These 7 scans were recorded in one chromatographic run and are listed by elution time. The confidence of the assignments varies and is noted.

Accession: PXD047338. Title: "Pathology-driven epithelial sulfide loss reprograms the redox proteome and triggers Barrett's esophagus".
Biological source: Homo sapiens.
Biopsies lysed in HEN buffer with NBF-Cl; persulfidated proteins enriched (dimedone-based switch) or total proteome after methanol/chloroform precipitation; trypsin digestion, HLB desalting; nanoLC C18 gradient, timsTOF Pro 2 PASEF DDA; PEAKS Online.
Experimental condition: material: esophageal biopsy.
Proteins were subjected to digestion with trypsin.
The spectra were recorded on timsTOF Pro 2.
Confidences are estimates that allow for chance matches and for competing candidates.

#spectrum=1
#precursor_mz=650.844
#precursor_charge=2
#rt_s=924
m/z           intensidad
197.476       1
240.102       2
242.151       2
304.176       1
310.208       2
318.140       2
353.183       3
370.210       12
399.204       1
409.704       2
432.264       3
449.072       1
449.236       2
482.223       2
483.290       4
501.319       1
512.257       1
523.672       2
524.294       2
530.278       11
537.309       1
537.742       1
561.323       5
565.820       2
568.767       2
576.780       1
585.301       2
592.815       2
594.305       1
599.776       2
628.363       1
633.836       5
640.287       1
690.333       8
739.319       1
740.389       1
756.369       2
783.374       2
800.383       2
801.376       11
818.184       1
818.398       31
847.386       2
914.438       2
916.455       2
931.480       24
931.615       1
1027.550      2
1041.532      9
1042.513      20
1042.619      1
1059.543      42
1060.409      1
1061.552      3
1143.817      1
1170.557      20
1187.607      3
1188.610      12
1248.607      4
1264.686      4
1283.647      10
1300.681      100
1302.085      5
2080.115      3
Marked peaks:
y3: 432.26
y5: 690.33
y6: 818.40
y6++: 409.70
y7: 931.48
y8: 1059.54
y8++: 530.28
y9: 1187.61
y9++: 594.31
b2: 242.15
b3: 370.21
b4: 483.29
b6: 740.39
y6-H2O: 800.38
y6-NH3: 801.38
y8-H2O: 1041.53
y8-NH3: 1042.51
y9-NH3: 1170.56
y9-H2O++: 585.30
b3-NH3: 353.18
p: 1300.68
Putative peptide: LQQLQEEKER
Reliability: 99%
Matched intensity: 75%
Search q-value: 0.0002
Residues the ladder does not order: K8-R10

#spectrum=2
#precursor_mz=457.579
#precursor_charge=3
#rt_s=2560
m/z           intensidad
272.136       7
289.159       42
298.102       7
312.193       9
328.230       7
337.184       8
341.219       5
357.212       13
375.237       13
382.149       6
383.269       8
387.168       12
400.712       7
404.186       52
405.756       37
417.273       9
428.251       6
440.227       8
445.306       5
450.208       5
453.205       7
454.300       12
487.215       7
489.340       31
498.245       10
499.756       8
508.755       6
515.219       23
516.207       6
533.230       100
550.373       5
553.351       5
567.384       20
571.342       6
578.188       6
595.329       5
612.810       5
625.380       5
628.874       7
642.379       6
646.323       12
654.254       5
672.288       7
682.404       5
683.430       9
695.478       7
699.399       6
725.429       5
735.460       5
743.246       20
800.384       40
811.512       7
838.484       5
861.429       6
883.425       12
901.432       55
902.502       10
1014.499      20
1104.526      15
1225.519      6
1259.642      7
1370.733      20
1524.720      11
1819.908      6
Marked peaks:
y3: 289.16
y4: 404.19
y5: 533.23
y6: 646.32
b7: 725.43
b8: 838.48
y3-NH3: 272.14
y4-NH3: 387.17
y5-H2O: 515.22
y5-NH3: 516.21
y9-NH3++: 499.76
Putative peptide: AGARVRNIEDGGR
Reliability: 90%
Matched intensity: 32%
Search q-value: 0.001
Residues the ladder does not order: A1-N7, G11-R13

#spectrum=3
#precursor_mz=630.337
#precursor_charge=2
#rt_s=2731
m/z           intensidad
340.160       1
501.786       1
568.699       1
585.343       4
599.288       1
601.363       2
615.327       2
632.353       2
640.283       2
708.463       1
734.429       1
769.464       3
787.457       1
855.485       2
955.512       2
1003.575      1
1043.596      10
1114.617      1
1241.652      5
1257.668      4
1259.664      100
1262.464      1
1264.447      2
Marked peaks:
y10: 1043.60
y5-NH3: 585.34
y7-NH3: 769.46
b7-H2O: 640.28
p: 1259.66
Putative peptide: SEAGEALSALRR
Reliability: 60%
Alternative assignments: other (confidence 40%)

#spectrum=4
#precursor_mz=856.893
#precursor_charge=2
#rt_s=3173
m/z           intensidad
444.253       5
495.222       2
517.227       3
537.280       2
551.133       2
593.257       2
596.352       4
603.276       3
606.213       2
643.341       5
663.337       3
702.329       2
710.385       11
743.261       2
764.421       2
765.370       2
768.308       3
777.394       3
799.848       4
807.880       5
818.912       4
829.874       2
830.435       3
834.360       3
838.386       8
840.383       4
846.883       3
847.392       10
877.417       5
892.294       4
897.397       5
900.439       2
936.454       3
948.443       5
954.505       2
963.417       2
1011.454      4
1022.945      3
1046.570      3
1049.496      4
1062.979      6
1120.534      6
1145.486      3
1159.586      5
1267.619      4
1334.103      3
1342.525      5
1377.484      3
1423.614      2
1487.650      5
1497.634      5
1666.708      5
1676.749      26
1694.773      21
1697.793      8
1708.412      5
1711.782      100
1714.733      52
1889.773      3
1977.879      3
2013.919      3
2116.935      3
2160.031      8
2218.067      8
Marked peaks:
y4: 444.25
y6: 643.34
y8: 877.42
y9: 948.44
y10: 1049.50
y11: 1120.53
y12: 1267.62
b7: 765.37
Putative peptide: NLM(ox)AFATASM(ox)AQPATR
Reliability: 90%
Matched intensity: 8%
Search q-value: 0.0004
Residues the ladder does not order: N1-A4, S9-M10, A11-Q12, P13-R16

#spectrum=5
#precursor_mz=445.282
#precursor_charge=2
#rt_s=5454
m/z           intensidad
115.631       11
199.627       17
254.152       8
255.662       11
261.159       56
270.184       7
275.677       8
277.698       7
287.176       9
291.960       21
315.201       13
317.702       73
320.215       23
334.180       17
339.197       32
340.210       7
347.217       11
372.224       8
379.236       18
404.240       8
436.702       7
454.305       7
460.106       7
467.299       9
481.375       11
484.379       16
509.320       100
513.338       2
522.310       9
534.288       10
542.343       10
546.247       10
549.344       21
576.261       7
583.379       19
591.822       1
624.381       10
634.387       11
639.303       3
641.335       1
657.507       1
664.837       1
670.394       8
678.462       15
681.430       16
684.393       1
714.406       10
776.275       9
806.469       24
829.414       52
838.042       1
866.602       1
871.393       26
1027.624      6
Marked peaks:
b2: 261.16
Putative peptide: FLVRLNK
Reliability: 55%
Alternative assignments: other (confidence 45%)

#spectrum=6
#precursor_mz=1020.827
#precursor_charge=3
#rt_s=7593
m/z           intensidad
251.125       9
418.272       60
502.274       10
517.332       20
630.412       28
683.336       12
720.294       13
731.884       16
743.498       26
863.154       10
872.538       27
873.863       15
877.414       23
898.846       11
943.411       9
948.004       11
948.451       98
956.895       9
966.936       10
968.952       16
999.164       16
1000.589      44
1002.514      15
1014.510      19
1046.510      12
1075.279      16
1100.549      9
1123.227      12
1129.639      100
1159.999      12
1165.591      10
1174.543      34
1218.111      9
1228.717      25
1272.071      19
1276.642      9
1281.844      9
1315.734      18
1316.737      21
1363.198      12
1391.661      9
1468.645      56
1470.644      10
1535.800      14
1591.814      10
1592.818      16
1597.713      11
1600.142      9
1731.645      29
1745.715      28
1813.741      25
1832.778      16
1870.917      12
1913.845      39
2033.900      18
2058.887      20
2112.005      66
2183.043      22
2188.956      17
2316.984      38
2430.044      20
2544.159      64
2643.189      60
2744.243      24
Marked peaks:
y5: 517.33
y6: 630.41
y7: 743.50
y8: 872.54
y9: 1000.59
y10: 1129.64
y11: 1228.72
y12: 1315.73
y13++: 731.88
y14: 1591.81
b16: 1832.78
b19: 2188.96
b22: 2544.16
b23: 2643.19
b24: 2744.24
b8-NH3: 877.41
b9-NH3: 948.45
b11-NH3: 1174.54
b17-H2O: 1913.85
y12 iso1: 1316.74
y14 iso1: 1592.82
Putative peptide: QFAPIHAEAPEFMEM(ox)SVEQEILVTGIK
Reliability: 60%
Alternative assignments: QFAPIHAEAPEFM(ox)EMSVEQEILVTGIK (confidence 30%)
Same sequence; the site is what is uncertain.

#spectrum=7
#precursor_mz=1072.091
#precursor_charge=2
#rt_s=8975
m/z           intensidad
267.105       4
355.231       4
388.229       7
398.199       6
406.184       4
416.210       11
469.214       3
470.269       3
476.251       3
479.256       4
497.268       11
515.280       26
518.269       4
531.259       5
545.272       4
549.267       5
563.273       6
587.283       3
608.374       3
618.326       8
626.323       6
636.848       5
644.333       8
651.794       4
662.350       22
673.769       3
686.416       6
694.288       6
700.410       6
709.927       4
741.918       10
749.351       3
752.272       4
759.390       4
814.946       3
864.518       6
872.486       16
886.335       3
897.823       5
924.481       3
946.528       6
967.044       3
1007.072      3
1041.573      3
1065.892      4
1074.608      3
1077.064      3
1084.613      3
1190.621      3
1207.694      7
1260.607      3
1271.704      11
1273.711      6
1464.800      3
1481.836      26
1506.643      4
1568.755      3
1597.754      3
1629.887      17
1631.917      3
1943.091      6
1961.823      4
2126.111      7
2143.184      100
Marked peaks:
y7: 686.42
y9: 946.53
y12: 1271.70
y14: 1481.84
y15++: 814.95
b4: 416.21
b5: 515.28
b6: 662.35
b7: 759.39
b8: 872.49
y12-CH4SO: 1207.69
y14-NH3: 1464.80
b4-H2O: 398.20
b5-H2O: 497.27
b6-H2O: 644.33
p: 2143.18
internal IIGA: 355.23
Putative peptide: NSTIVFPLPIDM(ox)LQGIIGAK
Reliability: 90%
Matched intensity: 55%
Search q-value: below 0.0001
Residues the ladder does not order: N1-I4, P9-D11, M12-L13, Q14-K20